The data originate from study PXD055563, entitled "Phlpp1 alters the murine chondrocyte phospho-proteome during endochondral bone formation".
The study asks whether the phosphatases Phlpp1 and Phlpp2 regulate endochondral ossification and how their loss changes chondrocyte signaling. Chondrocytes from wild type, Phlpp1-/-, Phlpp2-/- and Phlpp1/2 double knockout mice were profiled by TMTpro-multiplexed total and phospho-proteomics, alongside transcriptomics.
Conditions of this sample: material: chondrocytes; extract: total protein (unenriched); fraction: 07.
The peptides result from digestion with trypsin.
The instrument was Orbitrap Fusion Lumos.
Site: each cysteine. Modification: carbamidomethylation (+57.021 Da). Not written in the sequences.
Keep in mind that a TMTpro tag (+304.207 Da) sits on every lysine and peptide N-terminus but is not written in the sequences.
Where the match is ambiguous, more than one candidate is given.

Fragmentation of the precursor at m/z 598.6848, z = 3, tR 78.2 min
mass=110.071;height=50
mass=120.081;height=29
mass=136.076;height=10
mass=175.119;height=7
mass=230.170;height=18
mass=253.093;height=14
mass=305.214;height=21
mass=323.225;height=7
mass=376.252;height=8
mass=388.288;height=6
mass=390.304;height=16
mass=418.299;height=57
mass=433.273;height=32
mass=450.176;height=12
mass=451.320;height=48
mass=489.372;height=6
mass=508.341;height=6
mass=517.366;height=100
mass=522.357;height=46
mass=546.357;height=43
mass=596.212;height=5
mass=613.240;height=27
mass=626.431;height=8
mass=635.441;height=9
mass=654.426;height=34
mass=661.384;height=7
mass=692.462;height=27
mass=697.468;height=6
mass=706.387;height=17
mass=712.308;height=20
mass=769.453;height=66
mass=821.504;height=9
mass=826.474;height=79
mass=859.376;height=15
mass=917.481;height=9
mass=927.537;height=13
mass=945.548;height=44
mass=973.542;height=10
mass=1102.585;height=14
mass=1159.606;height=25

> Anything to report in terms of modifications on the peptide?
No, nothing to report.

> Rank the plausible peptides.
#1 IVHDGFEGLAK [0.99]

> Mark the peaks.
110.071 imm H
120.081 imm F
253.093 int(HD)
305.214 cleaved tag
390.304 a1
418.299 b1
451.320 y1
489.372 a2
517.366 b2
522.357 y2
626.431 a3
635.441 y3
654.426 b3
692.462 y4
769.453 b4
821.504 y5
826.474 b5
945.548 a6
973.542 b6
1102.585 b7
1159.606 b8

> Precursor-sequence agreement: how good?
Theoretical m/z = 598.6850, thus error = -0.4 ppm.

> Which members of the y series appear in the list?
y1, y2, y3, y4 and y5.

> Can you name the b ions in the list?
b1, b2, b3, b4, b5, b6, b7 and b8.